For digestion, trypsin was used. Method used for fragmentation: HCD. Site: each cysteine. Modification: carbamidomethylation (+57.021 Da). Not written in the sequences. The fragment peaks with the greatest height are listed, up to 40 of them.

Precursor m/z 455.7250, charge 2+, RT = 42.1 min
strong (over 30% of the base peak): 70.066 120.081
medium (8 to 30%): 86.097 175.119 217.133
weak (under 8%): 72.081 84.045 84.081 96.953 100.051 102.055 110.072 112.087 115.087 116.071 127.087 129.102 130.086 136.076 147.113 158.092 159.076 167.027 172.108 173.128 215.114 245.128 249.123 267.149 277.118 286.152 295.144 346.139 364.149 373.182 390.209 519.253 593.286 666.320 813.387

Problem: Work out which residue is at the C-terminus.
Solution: R, that is, arginine.

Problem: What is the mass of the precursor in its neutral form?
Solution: With 1.00728 as the proton mass, (m/z − 1.00728) × 2 = 909.435 Da.

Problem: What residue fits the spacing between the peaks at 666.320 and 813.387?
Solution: The distance between the peaks is 147.067, which fits the residue mass of phenylalanine (F), 147.068.

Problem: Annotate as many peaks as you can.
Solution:
70.066 → immonium P
84.045 → immonium E-H2O
102.055 → immonium E
112.087 → immonium R-NH3
120.081 → immonium F
158.092 → y1-NH3
159.076 → int. SA
175.119 → y1
215.114 → y2-NH3
217.133 → a2
245.128 → b2
249.123 → int. FE-CO
267.149 → int. FF-CO
277.118 → int. FE
286.152 → y3-NH3
295.144 → int. FF
346.139 → int. FES-H2O
364.149 → int. FES
373.182 → y4-NH3
390.209 → y4
519.253 → y5
666.320 → y6
813.387 → y7

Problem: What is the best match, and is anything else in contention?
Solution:
#1 PFFESAGR (99%)